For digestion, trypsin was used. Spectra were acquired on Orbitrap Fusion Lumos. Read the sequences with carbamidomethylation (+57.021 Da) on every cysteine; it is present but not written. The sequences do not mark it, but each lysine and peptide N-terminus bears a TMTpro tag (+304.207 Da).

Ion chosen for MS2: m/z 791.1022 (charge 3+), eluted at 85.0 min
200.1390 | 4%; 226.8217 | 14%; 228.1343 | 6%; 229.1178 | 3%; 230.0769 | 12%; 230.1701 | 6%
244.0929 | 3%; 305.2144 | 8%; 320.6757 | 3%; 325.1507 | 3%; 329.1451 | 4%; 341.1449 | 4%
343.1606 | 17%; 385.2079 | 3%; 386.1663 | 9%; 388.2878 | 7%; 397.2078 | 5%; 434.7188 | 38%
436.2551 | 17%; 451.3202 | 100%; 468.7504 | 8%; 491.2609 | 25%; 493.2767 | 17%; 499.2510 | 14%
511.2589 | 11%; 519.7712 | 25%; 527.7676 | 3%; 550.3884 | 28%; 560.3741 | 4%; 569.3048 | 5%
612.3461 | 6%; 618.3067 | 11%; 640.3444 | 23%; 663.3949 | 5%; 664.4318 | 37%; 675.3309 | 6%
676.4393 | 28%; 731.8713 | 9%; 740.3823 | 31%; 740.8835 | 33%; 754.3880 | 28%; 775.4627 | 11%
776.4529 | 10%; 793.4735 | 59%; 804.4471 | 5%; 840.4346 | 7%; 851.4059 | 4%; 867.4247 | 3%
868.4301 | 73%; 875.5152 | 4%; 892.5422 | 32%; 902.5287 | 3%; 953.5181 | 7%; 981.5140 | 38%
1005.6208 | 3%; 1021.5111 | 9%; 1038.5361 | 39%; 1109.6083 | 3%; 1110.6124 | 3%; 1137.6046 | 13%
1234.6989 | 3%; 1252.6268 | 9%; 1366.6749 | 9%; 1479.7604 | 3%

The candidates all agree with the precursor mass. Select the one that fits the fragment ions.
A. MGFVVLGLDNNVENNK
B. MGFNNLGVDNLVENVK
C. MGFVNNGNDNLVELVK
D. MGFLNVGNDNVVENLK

Answer: B
Count of matched b and y ions: 4 for A, 18 for B, 5 for C and 9 for D.

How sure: 0.99
What each peak is: 451.3202 (y1) | 550.3884 (y2) | 664.4318 (y3) | 793.4735 (y4) | 892.5422 (y5) | 1005.6208 (y6) | 1234.6989 (y8) | 436.2551 (b1) | 493.2767 (b2) | 640.3444 (b3) | 754.3880 (b4) | 868.4301 (b5) | 981.5140 (b6) | 1038.5361 (b7) | 1137.6046 (b8) | 1252.6268 (b9) | 1366.6749 (b10) | 1479.7604 (b11) | 775.4627 (y4-H2O) | 776.4529 (y4-NH3) | 875.5152 (y5-NH3) | 851.4059 (b5-NH3) | 1021.5111 (b7-NH3) | 612.3461 (a3) | 840.4346 (a5) | 953.5181 (a6) | 1109.6083 (a8) | 200.1390 (int. NL-CO) | 228.1343 (int. NL) | 229.1178 (int. VE) | 230.0769 (int. DN) | 244.0929 (int. EN) | 329.1451 (int. VDN) | 343.1606 (int. DNL) | 385.2079 (int. LGVD) | 386.1663 (int. GVDN) | 305.2144 (cleaved tag) | 1110.6124 (a8 13C)